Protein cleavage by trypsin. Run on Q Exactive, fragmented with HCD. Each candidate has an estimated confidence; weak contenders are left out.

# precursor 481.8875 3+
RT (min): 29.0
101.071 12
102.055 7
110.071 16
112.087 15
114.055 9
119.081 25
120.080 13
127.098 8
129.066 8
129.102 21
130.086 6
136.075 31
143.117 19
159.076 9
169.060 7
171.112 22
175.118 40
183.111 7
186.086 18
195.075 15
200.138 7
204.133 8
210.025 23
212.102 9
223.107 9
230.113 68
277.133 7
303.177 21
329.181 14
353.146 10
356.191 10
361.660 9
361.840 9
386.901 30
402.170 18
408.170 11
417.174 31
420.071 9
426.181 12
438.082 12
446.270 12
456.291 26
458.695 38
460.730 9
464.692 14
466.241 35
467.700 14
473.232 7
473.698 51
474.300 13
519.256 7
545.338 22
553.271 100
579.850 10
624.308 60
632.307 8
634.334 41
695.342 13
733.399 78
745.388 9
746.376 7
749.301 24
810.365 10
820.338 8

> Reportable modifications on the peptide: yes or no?
No reportable modification.

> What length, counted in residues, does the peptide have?
Number of residues: 13.

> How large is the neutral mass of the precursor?
Mass (neutral) 1442.641 Da, computed as (m/z − 1.00728) × 3.

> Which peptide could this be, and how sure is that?
VAGQYDDAASYQR
Probability: 99%
Other possibilities: nothing close

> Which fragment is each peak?
- 101.071: imm(Q)
- 112.087: imm(R-NH3)
- 136.075: imm(Y)
- 143.117: a2+
- 171.112: b2+
- 175.118: y1+
- 200.138: a3+
- 212.102: AAS-H2O internal
- 230.113: AAS internal
- 303.177: y2+
- 356.191: b4+
- 466.241: y3+
- 519.256: b5+
- 553.271: y4+
- 624.308: y5+
- 695.342: y6+
- 749.301: b7+
- 810.365: y7+
- 820.338: b8+

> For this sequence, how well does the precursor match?
By calculation the m/z is 481.8882, which means an error of -1.3 ppm.